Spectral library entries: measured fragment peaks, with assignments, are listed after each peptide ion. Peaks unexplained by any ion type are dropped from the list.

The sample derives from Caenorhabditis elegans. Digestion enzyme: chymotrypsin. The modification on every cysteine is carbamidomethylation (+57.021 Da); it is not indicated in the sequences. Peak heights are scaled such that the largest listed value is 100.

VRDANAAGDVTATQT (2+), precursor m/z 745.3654
145.10 : 3 <internal-TA-CO>
155.08 : 3 <internal-TA-H2O>
173.09 : 6 <internal-TA>
230.11 : 32 <y2-H2O>
244.09 : 3 <internal-AGD>
248.12 : 10 <y2>
331.16 : 7 <y3-H2O>
402.20 : 4 <y4-H2O>
556.29 : 6 <b5>
599.33 : 4 <a6>
627.32 : 12 <b6>
670.36 : 6 <a7>
698.36 : 15 <b7>
755.38 : 8 <b8>
870.41 : 100 <b9>
969.48 : 22 <b10>
1042.53 : 10 <a11>
1052.51 : 19 <b11-H2O>
1070.52 : 27 <b11>
1113.57 : 23 <a12>
1123.55 : 4 <b12-H2O>
1141.56 : 19 <b12>
1214.61 : 14 <a13>
1224.60 : 13 <b13-H2O>
1242.61 : 10 <b13>
Estimated confidence: 0.99